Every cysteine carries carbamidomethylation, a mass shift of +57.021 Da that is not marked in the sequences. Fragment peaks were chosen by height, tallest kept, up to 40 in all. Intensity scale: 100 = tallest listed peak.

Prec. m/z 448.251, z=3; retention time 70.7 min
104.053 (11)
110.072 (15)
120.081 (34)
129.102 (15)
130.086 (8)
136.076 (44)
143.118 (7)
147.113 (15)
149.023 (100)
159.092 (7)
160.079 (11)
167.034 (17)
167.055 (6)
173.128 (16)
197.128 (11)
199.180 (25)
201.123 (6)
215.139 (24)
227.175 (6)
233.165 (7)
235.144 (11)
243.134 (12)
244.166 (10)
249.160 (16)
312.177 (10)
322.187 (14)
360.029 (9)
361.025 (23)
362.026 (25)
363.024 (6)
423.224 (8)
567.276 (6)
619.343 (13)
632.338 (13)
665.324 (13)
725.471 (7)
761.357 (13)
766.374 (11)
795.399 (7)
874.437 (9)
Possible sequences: {"LLEILGHYQEK": "99%"}
Modified residues: none
Molecular formula: C62H99N15O18
Theoretical neutral mass: 1341.7293 Da
Matched intensity: 25%
Cleavages seen: 5 of 10
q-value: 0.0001
Protein: Probable ATP-dependent RNA helicase DDX46 (ddx46, A0A8P4KC62)
Species: Dicentrarchus labrax
Order taken from the database: E3-I4, G6-H7, Y8-E10
Fragment matches:
- 110.072: imm. H
- 129.102: y_1-H2O
- 130.086: y_1-NH3
- 136.076: imm. Y
- 147.113: y_1
- 199.180: a_2
- 227.175: b_2
- 567.276: y_4
- 761.357: y_6
- 874.437: y_7

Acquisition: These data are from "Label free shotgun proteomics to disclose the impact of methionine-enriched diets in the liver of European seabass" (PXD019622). Sample: Dicentrarchus labrax. Conditions of this sample: material: liver; time: 85 days of feeding. Protease used: trypsin. For these measurements the instrument was Q Exactive.